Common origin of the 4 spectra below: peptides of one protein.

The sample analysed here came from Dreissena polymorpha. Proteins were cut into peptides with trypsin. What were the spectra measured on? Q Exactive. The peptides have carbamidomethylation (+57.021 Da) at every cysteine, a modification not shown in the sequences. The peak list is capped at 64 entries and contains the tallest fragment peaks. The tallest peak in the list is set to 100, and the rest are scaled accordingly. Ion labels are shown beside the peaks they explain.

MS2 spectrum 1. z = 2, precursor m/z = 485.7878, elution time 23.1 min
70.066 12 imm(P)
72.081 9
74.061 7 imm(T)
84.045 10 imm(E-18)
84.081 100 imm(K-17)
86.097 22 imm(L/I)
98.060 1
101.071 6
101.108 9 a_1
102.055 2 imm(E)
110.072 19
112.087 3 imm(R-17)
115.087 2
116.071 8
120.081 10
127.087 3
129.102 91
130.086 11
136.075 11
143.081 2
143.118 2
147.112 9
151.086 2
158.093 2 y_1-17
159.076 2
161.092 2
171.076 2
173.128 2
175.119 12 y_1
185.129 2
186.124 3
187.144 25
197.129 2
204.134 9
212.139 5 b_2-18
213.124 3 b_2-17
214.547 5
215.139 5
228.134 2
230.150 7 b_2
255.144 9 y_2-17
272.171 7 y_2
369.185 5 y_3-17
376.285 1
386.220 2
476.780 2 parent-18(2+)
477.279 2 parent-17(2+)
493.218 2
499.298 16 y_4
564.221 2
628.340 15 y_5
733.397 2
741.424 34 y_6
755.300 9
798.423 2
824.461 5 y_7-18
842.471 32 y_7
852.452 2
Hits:
* KTLEINPR | very high, 99%

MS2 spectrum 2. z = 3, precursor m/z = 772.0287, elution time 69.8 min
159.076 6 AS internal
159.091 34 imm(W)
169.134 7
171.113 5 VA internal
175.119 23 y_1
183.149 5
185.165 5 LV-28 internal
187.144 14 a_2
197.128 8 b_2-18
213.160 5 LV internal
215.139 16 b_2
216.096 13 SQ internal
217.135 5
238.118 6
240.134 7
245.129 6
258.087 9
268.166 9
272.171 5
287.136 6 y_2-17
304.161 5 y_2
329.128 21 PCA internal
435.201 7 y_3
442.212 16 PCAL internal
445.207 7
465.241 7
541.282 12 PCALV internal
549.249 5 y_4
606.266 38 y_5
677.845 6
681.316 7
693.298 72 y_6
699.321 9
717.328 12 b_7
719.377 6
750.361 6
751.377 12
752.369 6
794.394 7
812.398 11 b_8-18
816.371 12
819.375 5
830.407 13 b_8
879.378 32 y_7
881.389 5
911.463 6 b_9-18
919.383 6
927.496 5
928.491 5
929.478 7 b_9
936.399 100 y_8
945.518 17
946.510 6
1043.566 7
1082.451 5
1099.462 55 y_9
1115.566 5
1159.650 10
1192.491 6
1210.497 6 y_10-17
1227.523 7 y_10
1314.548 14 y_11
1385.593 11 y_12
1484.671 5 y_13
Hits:
* LTSSPCALVASQYGWSGNMER | very high, 99%

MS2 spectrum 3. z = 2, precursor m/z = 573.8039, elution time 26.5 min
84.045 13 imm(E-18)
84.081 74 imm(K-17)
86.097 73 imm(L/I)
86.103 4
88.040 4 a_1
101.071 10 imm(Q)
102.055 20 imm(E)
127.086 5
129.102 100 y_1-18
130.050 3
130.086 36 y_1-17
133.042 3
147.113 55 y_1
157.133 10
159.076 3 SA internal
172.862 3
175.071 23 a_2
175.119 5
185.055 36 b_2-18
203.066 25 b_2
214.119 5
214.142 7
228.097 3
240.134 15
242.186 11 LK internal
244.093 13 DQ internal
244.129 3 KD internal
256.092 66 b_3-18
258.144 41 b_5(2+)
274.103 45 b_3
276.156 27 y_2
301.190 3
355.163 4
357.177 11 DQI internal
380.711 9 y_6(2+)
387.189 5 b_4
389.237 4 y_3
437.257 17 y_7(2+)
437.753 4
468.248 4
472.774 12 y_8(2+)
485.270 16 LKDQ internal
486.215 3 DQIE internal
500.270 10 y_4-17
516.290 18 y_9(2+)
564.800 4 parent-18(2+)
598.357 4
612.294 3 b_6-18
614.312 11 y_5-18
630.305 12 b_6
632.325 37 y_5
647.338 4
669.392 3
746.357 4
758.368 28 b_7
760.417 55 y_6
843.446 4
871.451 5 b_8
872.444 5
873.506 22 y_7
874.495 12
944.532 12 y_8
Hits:
* DSALKDQIEK | very high, 99%

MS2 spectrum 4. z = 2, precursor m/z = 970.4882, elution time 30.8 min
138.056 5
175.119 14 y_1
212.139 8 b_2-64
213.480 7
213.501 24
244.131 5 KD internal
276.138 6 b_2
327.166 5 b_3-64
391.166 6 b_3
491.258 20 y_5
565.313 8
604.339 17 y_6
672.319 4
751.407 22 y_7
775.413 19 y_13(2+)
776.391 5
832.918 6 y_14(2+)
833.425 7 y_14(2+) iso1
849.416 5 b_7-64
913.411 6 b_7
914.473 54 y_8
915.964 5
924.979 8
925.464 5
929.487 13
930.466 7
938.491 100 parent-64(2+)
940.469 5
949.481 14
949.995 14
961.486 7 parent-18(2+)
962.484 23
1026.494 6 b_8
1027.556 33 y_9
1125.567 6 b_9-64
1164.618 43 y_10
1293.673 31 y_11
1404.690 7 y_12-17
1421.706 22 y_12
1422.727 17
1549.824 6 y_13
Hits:
* M[Oxidation]KDKQEHIYFIAGTSR | very high, 99%

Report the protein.
Histidine kinase/HSP90-like ATPase domain-containing protein (DPMN_005153, A0A9D4MS56).

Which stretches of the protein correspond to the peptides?
MKDKQEHIYFIAGTSR (531-546), DSALKDQIEK (624-633), LTSSPCALVASQYGWSGNMER (640-660), KTLEINPR (683-690).

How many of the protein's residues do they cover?
7% of the sequence (55 out of 798 residues).